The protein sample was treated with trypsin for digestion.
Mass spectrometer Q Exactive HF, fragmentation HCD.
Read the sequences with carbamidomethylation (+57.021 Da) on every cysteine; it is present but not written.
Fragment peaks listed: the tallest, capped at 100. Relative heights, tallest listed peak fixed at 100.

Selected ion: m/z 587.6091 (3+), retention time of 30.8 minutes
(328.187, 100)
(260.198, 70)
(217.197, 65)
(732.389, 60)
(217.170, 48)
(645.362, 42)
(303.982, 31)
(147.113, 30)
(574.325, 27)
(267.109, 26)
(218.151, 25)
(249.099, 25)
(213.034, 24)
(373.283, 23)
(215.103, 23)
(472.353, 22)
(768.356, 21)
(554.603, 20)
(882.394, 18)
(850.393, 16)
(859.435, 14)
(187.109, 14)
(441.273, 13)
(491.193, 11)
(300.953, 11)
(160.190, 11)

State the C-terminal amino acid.
Lysine, written K.

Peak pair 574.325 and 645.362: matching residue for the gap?
Observed 71.037, residue mass 71.037, matched to alanine (A).

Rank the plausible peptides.
EHSVSLDNM(ox)SAEQVAK
Estimated confidence: near certain, 99%

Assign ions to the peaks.
147.113: y1+, 218.151: y2+, 249.099: b2-H2O+, 267.109: b2+, 574.325: y5+, 645.362: y6+, 732.389: y7+, 768.356: b7+, 882.394: b8+

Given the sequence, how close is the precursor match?
Calculated m/z: 587.6088; error: +0.4 ppm.

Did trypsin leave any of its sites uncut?
Count: 0.

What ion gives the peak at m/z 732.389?
The peak at m/z 732.389 belongs to y7+, i.e. the last 7 residues (SAEQVAK), charge 1+.

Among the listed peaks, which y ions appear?
y1, y2, y5, y6 and y7.